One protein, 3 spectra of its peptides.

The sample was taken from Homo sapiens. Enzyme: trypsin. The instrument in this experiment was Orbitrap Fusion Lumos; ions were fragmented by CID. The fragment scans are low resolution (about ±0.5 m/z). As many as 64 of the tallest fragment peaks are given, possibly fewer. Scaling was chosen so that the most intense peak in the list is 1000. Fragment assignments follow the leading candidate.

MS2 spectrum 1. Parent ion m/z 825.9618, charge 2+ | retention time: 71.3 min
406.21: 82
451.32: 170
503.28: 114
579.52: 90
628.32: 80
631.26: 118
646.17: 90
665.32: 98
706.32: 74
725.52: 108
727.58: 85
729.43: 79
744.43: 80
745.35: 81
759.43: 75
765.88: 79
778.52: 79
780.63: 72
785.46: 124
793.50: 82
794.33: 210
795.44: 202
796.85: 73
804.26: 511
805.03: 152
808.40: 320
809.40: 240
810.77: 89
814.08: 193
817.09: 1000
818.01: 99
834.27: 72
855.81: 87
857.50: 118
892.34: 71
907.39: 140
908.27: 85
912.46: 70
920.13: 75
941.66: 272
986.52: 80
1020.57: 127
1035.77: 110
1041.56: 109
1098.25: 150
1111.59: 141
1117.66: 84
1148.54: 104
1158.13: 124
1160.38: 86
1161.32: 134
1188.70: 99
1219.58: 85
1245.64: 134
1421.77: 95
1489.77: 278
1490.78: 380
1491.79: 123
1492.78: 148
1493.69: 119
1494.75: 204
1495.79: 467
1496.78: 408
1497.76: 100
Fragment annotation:
mz,ion
503.28,y5
631.26,y6
744.43,y7
857.50,y8
986.52,y9
1117.66,y10
1245.64,y11
406.21,b1
665.32,b3
794.33,b4
907.39,b5
1020.57,b6
1148.54,b7
1219.58,b8
817.09,precursor-H2O²⁺
908.27,b5 M+1
Suggested sequence: (tmtpro)-TQMELLQAGLSR, 0.99

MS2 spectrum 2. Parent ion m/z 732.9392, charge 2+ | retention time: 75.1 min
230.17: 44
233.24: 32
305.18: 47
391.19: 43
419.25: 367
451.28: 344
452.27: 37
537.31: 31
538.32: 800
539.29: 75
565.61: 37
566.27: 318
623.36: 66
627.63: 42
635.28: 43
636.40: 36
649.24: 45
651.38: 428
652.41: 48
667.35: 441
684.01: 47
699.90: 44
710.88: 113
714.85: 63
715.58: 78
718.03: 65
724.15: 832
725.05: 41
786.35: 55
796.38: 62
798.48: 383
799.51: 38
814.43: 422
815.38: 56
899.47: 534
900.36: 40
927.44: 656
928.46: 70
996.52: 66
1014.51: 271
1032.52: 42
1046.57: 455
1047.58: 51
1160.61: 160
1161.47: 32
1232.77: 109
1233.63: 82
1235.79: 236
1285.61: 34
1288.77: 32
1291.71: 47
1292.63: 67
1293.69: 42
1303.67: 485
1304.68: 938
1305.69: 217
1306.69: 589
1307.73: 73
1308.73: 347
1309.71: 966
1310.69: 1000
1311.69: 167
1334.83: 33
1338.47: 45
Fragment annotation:
mz,ion
451.28,y1
651.38,y3
798.48,y4
899.47,y5
1046.57,y6
419.25,b1
566.27,b2
667.35,b3
814.43,b4
927.44,b5
1014.51,b6
649.24,b3-H2O
796.38,b4-H2O
996.52,b6-H2O
391.19,a1
538.32,y2 or a2
724.15,precursor-H2O²⁺
452.27,y1 M+1
652.41,y3 M+1
799.51,y4 M+1
815.38,b4 M+1
900.36,y5 M+1
928.46,b5 M+1
1047.58,y6 M+1
Suggested sequence: (tmtpro)-NFTFLSK(tmtpro), 0.99

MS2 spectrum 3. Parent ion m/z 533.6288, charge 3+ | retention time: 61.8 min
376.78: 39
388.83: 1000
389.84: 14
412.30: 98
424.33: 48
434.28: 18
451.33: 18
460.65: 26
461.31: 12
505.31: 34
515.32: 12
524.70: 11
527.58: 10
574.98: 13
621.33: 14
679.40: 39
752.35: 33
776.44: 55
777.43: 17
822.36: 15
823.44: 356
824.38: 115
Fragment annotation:
mz,ion
679.40,y3
776.44,y4
388.83,y4²⁺
424.33,y5²⁺
752.35,b5
376.78,b5²⁺
823.44,b6
412.30,b6²⁺
460.65,b7²⁺
777.43,y4 M+1
824.38,b6 M+1
Suggested sequence: (tmtpro)-MGGAMAPPMK(tmtpro), 0.99

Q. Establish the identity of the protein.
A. Chromodomain-helicase-DNA-binding protein 7 (CHD7, Q9P2D1).